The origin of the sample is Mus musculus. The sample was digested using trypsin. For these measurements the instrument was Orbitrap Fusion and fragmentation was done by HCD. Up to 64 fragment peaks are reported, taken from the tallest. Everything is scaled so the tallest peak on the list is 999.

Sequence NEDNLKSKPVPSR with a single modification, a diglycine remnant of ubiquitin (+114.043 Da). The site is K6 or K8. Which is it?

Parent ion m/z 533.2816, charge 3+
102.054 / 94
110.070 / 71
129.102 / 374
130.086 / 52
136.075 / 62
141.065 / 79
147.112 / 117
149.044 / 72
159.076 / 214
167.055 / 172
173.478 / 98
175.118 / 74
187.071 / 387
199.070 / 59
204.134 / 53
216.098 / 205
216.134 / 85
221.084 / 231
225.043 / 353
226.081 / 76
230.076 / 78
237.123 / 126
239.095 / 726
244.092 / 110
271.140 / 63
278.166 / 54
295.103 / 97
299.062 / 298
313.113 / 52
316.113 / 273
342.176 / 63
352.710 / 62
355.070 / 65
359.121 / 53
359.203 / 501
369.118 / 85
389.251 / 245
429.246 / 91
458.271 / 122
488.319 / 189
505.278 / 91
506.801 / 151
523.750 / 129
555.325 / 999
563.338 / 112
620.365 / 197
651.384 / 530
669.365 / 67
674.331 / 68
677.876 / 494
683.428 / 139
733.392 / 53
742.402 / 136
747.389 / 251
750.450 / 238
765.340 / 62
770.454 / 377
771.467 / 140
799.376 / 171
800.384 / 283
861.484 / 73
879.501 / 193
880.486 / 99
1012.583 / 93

Localized to K6: NEDNLK[+114.0429]SKPVPSR. The assignment to K6 agrees with y6 at 683.428 and y7 at 770.454, while the assignment to K8 does not.

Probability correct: 99%
Assignments:
175.118  y1
359.203  y3
458.271  y4
555.325  y5
278.166  y5^2+
683.428  y6
770.454  y7
1012.583  y8
506.801  y8^2+
563.338  y9^2+
620.365  y10^2+
677.876  y11^2+
742.402  y12^2+
244.092  b2
359.121  b3
342.176  y3-NH3
669.365  y11-NH3^2+
733.392  y12-H2O^2+
226.081  b2-H2O
216.098  a2
102.054  immonium E